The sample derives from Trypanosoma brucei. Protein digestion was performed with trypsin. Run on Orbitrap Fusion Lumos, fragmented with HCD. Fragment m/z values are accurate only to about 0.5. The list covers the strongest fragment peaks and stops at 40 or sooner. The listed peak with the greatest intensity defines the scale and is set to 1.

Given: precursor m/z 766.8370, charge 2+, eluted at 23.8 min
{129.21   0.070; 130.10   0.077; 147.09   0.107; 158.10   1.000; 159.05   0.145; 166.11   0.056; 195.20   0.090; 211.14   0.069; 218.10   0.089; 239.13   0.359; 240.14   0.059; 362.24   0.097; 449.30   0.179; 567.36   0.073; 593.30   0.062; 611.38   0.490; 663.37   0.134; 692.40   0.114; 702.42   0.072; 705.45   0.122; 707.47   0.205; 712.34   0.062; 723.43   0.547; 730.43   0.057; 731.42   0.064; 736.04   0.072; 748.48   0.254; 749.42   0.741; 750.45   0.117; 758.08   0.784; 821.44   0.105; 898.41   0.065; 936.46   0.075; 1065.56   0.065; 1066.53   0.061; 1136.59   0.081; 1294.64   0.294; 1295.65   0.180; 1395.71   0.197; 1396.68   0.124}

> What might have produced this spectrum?
HTGTAEDEGWSGSAK - 0.99

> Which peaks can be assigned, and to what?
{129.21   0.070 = y1-18; 130.10   0.077 = y1-17; 147.09   0.107 = y1; 158.10   1.000 = ?; 159.05   0.145 = ?; 166.11   0.056 = ?; 195.20   0.090 = ?; 211.14   0.069 = a2; 218.10   0.089 = y2; 239.13   0.359 = b2; 240.14   0.059 = ?; 362.24   0.097 = y4; 449.30   0.179 = y5; 567.36   0.073 = ?; 593.30   0.062 = ?; 611.38   0.490 = ?; 663.37   0.134 = ?; 692.40   0.114 = y7; 702.42   0.072 = ?; 705.45   0.122 = ?; 707.47   0.205 = ?; 712.34   0.062 = b7; 723.43   0.547 = ?; 730.43   0.057 = ?; 731.42   0.064 = ?; 736.04   0.072 = ?; 748.48   0.254 = ?; 749.42   0.741 = ?; 750.45   0.117 = ?; 758.08   0.784 = precursor-18(2+); 821.44   0.105 = y8; 898.41   0.065 = b9; 936.46   0.075 = y9; 1065.56   0.065 = y10; 1066.53   0.061 = ?; 1136.59   0.081 = y11; 1294.64   0.294 = y13; 1295.65   0.180 = y13 13C; 1395.71   0.197 = y14; 1396.68   0.124 = y14 13C}

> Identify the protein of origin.
Uncharacterized protein (Tb10.70.6640, Q38C99), residues 41 to 55.